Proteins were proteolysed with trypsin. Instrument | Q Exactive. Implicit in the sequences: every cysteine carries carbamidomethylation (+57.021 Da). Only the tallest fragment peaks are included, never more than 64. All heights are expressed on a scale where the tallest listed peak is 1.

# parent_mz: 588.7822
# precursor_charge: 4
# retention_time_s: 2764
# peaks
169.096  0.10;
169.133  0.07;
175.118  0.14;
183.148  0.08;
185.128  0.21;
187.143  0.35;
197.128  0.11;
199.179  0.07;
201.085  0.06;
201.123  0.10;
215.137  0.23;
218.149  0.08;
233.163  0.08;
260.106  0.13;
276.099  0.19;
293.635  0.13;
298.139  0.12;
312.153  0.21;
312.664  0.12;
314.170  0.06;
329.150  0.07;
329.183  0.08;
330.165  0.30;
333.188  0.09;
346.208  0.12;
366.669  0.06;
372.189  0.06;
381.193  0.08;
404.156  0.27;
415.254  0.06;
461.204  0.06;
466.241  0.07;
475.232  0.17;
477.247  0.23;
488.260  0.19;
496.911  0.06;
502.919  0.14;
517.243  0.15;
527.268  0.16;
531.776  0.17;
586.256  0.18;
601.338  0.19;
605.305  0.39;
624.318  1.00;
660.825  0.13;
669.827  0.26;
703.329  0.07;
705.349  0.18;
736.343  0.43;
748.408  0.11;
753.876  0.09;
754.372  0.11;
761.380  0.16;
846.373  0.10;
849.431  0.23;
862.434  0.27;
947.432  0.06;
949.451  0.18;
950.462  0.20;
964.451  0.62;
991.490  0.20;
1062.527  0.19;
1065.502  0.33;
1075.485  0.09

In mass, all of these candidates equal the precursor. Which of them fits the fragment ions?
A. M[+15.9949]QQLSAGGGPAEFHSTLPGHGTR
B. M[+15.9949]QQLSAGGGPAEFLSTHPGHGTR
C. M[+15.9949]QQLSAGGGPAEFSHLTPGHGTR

Chosen: B (M[+15.9949]QQLSAGGGPAEFLSTHPGHGTR). Per candidate, the matched b and y ions number 16 for A, 21 for B and 17 for C.

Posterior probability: 99%
Annotated peaks:
169.096,int. PA
175.118,y1
201.085,int. AE
201.123,int. LS
276.099,b2
298.139,int. PAE
312.664,y6++
329.183,int. QLS
333.188,y3
372.189,y7-H2O++
381.193,y7++
404.156,b3
475.232,y9++
502.919,y14+++
517.243,b4
527.268,y5
531.776,y10++
586.256,b5-H2O
605.305,y11++
624.318,y6
660.825,y12-H2O++
669.827,y12++
705.349,y13++
753.876,y14++
754.372,y14++ isotope
761.380,y7
846.373,b9
862.434,y8
949.451,y9
950.462,b11-CH4SO
1062.527,y10
Probably mixed in: IAENFLNQAR [z=2] - b2 185.128, b3 314.170, y4 488.260, y5 601.338, y6 748.408, y8 991.490